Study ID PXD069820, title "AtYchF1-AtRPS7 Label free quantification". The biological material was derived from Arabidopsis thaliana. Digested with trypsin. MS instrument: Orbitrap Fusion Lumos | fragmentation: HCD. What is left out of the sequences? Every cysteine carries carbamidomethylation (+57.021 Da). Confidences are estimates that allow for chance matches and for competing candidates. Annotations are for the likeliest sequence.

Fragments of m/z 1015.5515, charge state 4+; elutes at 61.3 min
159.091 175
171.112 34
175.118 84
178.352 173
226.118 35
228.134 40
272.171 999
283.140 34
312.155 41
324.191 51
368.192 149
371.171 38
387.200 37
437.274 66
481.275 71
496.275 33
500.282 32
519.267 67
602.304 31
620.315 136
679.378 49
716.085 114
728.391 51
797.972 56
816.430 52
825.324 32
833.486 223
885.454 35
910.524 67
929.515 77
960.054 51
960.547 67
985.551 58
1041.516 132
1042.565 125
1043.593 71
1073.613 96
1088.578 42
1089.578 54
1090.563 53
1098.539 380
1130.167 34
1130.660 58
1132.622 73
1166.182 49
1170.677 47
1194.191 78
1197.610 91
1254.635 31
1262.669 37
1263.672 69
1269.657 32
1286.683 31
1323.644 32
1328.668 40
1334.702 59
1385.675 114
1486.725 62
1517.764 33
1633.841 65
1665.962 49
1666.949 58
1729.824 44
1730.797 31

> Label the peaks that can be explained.
159.091 [imm W] | 175.118 [y1] | 226.118 [internal APG] | 228.134 [internal NI] | 272.171 [y2] | 312.155 [internal PDV] | 368.192 [internal PGVN] | 387.200 [y3] | 481.275 [internal PGVNI] | 496.275 [internal PDVIA] | 500.282 [y4] | 519.267 [b5] | 602.304 [b6-H2O] | 620.315 [b6] | 716.085 [b21+++] | 728.391 [y6] | 797.972 [b15++] | 816.430 [b8] | 833.486 [b16++] | 910.524 [b18++] | 929.515 [b9] | 960.054 [b19++] | 960.547 [b19++ iso1] | 1041.516 [y9] | 1073.613 [b21++] | 1098.539 [y10] | 1130.167 [b22++] | 1130.660 [b22++ iso1] | 1170.677 [b11] | 1194.191 [b24++] | 1197.610 [y11] | 1328.668 [y12] | 1334.702 [y38+++] | 1385.675 [y13] | 1486.725 [y14] | 1665.962 [b16] | 1729.824 [y16]

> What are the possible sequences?
GPNHLTPVILKPDVIAPGVNILAGWTGMVGPTDLDIDPR
Reliability: secure